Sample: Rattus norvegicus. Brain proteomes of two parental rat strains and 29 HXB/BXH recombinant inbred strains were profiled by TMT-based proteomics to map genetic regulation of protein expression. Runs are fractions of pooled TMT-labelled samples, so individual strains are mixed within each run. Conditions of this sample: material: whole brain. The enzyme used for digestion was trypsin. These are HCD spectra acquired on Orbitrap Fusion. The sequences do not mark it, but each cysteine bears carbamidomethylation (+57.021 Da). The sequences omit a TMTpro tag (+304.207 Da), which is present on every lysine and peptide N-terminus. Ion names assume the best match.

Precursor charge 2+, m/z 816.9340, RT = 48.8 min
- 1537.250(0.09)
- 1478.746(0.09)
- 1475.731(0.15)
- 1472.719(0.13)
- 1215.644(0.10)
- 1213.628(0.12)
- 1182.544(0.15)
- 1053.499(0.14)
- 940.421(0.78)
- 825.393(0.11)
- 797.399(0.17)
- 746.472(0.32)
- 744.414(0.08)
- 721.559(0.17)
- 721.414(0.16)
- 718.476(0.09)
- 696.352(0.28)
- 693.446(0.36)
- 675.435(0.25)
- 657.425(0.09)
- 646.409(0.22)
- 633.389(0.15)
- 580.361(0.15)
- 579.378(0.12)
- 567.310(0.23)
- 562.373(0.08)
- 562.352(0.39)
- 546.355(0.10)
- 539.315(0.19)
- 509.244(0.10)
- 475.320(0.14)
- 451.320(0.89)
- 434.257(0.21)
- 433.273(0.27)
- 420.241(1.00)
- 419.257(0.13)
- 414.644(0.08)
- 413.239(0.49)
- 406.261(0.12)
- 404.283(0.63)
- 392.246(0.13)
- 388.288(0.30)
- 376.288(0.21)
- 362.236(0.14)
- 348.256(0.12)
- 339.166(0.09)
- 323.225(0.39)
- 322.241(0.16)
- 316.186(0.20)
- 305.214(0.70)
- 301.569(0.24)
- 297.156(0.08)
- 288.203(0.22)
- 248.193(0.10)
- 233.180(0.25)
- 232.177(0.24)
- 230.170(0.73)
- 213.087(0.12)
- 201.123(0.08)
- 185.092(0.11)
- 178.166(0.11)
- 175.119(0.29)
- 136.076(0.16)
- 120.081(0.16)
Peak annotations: y1 at 451.320, y2 at 580.361, y3 at 693.446, y7 at 1213.628, b1 at 420.241, b2 at 567.310, b3 at 696.352, b4 at 825.393, b5 at 940.421, b6 at 1053.499, b7 at 1182.544, y2-H2O at 562.352, y3-H2O at 675.435, a1 at 392.246, a2 at 539.315, a4 at 797.399, F immonium at 120.081, whole tag at 305.214
Plausible peptides:
1. DFEEDLEK (confidence 0.99)
Monoisotopic mass: 1631.8540 Da
Precursor error: -0.3 ppm
Matched intensity: 42%
Bonds covered: 7 of 7
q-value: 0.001
Precursor neutral mass: 1631.853 Da
Residues the ladder does not order: none